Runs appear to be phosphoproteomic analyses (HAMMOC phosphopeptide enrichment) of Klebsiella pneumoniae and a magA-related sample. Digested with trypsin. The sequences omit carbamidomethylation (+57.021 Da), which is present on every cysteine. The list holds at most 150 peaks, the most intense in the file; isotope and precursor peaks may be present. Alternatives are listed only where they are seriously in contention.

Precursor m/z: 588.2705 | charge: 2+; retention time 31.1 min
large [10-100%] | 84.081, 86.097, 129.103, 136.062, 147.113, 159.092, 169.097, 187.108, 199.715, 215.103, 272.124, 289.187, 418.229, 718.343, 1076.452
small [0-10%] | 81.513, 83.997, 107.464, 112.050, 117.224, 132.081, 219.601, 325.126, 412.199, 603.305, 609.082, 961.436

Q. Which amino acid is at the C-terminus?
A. Lysine, i.e. K.

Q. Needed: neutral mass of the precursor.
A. Using (m/z − 1.00728) × 2, the mass is 1174.526 Da.

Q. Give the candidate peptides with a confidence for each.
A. VDGWDNAEAAK
Match confidence: 99%

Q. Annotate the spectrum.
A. 187.108 (a2+), 215.103 (b2+), 159.092 (W immonium), 289.187 (y3+), 147.113 (y1+), 418.229 (y4+), 129.103 (y1-H2O+), 84.081 (K-NH3 immonium), 272.124 (b3+), 961.436 (y9+), 603.305 (y6+)

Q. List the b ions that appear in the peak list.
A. b2 and b3.

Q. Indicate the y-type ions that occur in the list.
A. y1, y3, y4, y6 and y9.

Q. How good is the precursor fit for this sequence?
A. By calculation the m/z is 588.2700, which means an error of +0.8 ppm.

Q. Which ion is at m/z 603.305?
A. mz=603.305; ion=y6+; description=the last 6 residues (NAEAAK), charge 1+